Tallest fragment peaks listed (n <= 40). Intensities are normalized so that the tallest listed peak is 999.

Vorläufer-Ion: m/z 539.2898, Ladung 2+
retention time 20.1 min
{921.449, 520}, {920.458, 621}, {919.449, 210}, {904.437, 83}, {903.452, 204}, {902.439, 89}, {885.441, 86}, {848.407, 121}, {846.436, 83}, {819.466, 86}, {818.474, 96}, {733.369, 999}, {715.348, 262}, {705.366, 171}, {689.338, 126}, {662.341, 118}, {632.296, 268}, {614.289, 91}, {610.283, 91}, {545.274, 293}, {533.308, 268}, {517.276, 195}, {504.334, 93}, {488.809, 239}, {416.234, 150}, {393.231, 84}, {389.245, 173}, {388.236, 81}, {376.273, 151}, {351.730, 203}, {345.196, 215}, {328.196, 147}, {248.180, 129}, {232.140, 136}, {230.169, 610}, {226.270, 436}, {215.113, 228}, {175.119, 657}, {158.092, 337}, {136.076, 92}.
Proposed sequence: (tmt)-DAESTLGR
Probability correct: 99%
Other candidates: none in contention
Modifications: a TMT 6/10/11-plex tag on the N-terminus
Molecular formula: C41[13C]4H77N12[15N]O17
Precursor mass error: -1.3 ppm
Bond coverage: 6 of 7
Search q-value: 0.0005
From protein: Terminal nucleotidyltransferase 4A (TENT4A, Q5XG87)
Observed mass: 1076.565 Da
Order not shown by the fragments: S4-T5
Peak identities:
{921.449, 520} <unknown>, {920.458, 621} <unknown>, {919.449, 210} <unknown>, {904.437, 83} <unknown>, {903.452, 204} <b7>, {902.439, 89} <unknown>, {885.441, 86} <b7-H2O>, {848.407, 121} <unknown>, {846.436, 83} <b6>, {819.466, 86} <unknown>, {818.474, 96} <unknown>, {733.369, 999} <b5>, {715.348, 262} <b5-H2O>, {705.366, 171} <unknown>, {689.338, 126} <unknown>, {662.341, 118} <y6>, {632.296, 268} <unknown>, {614.289, 91} <b4-H2O>, {610.283, 91} <unknown>, {545.274, 293} <b3>, {533.308, 268} <y5>, {517.276, 195} <a3>, {504.334, 93} <unknown>, {488.809, 239} <unknown>, {416.234, 150} <b2>, {393.231, 84} <unknown>, {389.245, 173} <unknown>, {388.236, 81} <a2>, {376.273, 151} <unknown>, {351.730, 203} <unknown>, {345.196, 215} <b1>, {328.196, 147} <y3-NH3>, {248.180, 129} <unknown>, {232.140, 136} <y2>, {230.169, 610} <whole tag>, {226.270, 436} <unknown>, {215.113, 228} <y2-NH3>, {175.119, 657} <y1>, {158.092, 337} <y1-NH3>, {136.076, 92} <unknown>.

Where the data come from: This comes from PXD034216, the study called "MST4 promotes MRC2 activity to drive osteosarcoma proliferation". The sample was obtained from Homo sapiens. Conditions of this sample: strain: SaOS-2; material: osteosarcoma cells; tmt mix: MST4 overexpression and empty vector control, three replicates each. The peptides result from digestion with trypsin. Run on Orbitrap Fusion, fragmented with HCD.